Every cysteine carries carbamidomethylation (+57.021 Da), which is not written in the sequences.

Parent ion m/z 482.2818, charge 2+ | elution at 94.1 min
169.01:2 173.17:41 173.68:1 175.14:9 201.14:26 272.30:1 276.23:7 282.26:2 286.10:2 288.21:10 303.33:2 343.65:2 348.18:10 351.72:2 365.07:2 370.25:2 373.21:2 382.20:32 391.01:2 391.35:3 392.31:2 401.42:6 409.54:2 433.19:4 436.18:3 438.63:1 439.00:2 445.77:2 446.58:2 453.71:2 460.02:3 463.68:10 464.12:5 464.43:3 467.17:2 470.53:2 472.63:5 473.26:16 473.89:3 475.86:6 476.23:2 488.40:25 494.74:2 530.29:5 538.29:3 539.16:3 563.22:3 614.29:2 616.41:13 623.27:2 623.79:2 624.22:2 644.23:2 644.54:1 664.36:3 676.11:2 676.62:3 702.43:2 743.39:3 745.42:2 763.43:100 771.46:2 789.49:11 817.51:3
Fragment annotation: 763.43 y6, 173.17 a2, 382.20 y6(2+), 201.14 b2, 488.40 y4, 473.26 prec-H2O(2+), 616.41 y5, 789.49 b7, 348.18 b3, 288.21 y2, 175.14 y1, 401.42 y3, 563.22 b5
Call: SIFQSLLR
Confidence: almost certain, 99%
Error: -6.1 ppm; Cleavages seen: 6 of 7; Protein's organism: Prymnesium parvum; Order taken from the database: S1-I2

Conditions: Sampled organism(s): Prymnesium parvum. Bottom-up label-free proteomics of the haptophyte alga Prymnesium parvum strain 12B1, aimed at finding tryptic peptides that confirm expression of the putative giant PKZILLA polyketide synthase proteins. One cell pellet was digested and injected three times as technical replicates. Recorded for this sample: strain: 12B1; material: lyophilized cell pellet; extract: tryptic peptides (urea/SDS lysate). The digesting enzyme was trypsin. Instrument used: Orbitrap Fusion. Fragmentation used: CID. Fragments were measured at unit resolution, so match them within 0.5 m/z.